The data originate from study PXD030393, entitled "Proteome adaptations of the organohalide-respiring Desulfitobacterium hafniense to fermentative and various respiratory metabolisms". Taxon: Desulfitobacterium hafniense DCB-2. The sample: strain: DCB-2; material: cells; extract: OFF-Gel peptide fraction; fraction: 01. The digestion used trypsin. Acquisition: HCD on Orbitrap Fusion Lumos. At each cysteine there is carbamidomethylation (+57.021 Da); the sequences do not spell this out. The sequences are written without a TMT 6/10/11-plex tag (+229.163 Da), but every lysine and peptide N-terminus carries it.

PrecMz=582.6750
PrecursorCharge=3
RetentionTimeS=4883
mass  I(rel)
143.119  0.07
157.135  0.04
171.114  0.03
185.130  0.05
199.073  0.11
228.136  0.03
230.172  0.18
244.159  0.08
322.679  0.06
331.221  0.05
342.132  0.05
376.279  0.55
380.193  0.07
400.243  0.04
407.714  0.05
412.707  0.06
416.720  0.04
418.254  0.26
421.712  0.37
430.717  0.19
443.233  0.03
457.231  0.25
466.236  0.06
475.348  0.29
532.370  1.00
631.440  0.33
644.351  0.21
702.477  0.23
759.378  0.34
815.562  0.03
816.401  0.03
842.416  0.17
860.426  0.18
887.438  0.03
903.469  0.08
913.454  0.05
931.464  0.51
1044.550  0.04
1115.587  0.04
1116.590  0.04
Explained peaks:
532.370: y_3
376.279: y_1
931.464: b_7
759.378: b_5
631.440: y_4
475.348: y_2
418.254: b_2
702.477: y_5
644.351: b_4
860.426: b_6
230.172: whole tag
842.416: b_6-18
903.469: a_7
143.119: int(AV-28)
185.130: int(AI)
331.221: b_1
342.132: int(PED)
913.454: b_7-18
1044.550: b_8
157.135: int(AI-28)
400.243: b_2-18
1116.590: b_9 isotope
1115.587: b_9
815.562: y_6
171.114: int(AV)
228.136: int(AVG)
Peptide matches:
- TSPEDTAIAVGVK	firm, 99%
Calculated mass: 1744.9977 Da | Precursor error: +3.2 ppm | Backbone bonds with an ion: 11 of 12 | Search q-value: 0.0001 | Residues the ladder does not order: P3-E4